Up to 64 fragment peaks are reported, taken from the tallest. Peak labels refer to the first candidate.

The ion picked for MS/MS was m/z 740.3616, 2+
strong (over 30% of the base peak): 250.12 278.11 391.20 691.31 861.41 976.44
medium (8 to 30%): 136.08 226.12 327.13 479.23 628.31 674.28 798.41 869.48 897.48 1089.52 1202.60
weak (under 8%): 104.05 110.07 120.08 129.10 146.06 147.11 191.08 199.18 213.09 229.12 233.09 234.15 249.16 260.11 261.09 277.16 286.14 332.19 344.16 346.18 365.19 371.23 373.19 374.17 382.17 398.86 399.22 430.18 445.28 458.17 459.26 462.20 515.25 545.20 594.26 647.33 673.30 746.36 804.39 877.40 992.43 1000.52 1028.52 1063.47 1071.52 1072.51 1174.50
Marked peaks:
147.11  y1 +K
234.15  y2 +S
365.19  y3 +M
479.23  y4 +N
594.26  y5 +D
691.31  y6 +P
804.39  y7 +L
861.41  y8 +G
976.44  y9 +D
1089.52  y10 +L
1202.60  y11 +L
278.11  b2 +NY
391.20  b3 +L
129.10  y1-H2O
462.20  y4-NH3
673.30  y6-H2O
674.28  y6-NH3
1071.52  y10-H2O
260.11  b2-H2O
261.09  b2-NH3
373.19  b3-H2O
374.17  b3-NH3
250.12  a2
213.09  int(PD)
229.12  int(LD)
249.16  int(YL-CO)
277.16  int(YL)
286.14  int(LDG)
327.13  int(PDN)
399.22  int(LLDG)
458.17  int(PDNM)
545.20  int(PDNMS)
104.05  imm M
136.08  imm Y
Putative peptide: NYLLDGLPDNMSK - 99%
Modifications: none
Molecular formula: C64H102N16O22S
Calculated mass: 1478.7075 Da
Precursor mass error: +0.8 ppm
Share of listed intensity explained: 77%
Backbone bonds with an ion: 11 of 12
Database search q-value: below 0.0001
Protein match: Ubiquitin associated protein 2 (A0A5K4F6F3)
Location: 480-492
Species: Schistosoma mansoni

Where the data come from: Source organism: Schistosoma mansoni. Sample conditions: material: esophageal fragment; time: adult, 45 days after mouse infection. The digest was prepared with trypsin.